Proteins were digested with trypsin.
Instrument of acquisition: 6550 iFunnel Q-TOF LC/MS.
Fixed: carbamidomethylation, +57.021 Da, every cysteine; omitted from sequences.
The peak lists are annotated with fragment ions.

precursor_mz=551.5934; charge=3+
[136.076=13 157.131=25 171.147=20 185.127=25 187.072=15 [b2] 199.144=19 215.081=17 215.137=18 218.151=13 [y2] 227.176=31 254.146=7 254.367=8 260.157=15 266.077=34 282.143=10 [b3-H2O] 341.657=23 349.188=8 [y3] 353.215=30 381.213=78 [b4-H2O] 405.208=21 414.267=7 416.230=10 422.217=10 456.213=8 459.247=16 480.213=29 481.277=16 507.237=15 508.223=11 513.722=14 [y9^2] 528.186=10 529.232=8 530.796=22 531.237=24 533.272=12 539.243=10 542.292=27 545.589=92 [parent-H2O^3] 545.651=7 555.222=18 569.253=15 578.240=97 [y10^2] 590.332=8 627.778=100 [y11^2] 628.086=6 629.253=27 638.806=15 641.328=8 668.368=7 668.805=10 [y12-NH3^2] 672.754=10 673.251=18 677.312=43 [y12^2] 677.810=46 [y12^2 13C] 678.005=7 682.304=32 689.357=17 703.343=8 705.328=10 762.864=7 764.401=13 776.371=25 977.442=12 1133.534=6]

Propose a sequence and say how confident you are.
EGIVVESNHDSHMAK, probability 99%

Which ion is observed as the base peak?
The m/z 627.778 peak is y11^2, meaning the last 11 residues (VESNHDSHMAK), charge 2+.